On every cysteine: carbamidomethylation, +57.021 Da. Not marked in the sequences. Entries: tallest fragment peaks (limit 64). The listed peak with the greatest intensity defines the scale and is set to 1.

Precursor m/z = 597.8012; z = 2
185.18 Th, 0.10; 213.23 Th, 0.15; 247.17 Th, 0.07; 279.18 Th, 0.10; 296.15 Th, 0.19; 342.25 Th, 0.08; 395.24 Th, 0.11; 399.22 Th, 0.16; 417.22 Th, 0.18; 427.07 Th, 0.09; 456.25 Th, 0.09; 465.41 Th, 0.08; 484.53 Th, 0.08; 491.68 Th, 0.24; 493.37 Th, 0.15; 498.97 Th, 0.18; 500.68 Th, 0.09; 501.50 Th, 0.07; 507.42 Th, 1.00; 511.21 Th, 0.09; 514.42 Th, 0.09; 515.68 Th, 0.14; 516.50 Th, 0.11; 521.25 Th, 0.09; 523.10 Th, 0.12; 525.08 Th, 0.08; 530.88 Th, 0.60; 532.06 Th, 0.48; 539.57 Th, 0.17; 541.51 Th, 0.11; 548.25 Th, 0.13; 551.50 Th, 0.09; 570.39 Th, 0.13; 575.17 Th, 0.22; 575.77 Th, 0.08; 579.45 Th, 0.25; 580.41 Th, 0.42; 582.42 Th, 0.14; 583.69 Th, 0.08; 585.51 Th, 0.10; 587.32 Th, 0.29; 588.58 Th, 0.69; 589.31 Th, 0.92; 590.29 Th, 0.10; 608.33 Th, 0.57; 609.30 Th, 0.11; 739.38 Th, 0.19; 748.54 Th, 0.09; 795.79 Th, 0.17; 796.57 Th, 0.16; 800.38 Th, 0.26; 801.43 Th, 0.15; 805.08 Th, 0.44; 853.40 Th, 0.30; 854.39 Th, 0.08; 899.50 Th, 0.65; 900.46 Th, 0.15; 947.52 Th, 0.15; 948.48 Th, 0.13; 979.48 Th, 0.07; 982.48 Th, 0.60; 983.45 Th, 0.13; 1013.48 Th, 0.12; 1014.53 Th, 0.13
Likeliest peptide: LVENMGRVNY (0.99)
Modified residues: none
Formula: C51H83N15O16S
Monoisotopic mass: 1193.5863 Da
Mass error: +1.3 ppm
Bond coverage: 8 of 9
Protein: Beta-galactosidase (GLB1, P16278)
Location: 476-485
Order not shown by the fragments: G6-R7
Ions assigned: a2 = 185.18, b2 = 213.23, y2 = 296.15, b3 = 342.25, y3 = 395.24, b4 = 456.25, b9^2 = 507.42, y9^2 = 541.51, b5 = 587.32, precursor-18^2 = 588.58, y5 = 608.33, y5+i = 609.30, y6 = 739.38, b7 = 800.38, b7+i = 801.43, y7 = 853.40, y7+i = 854.39, b8 = 899.50, b8+i = 900.46, y8 = 982.48, y8+i = 983.45, b9 = 1013.48

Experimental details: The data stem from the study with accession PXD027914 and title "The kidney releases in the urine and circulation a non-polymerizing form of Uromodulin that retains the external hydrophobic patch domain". Organism: Homo sapiens. Recorded for this sample: method: Orbitrap Fusion Lumos, chymotrypsin digest, CID. The protease here was chymotrypsin. Ion dissociation was performed by CID. Fragment masses are of low resolution, good to about 0.5 m/z.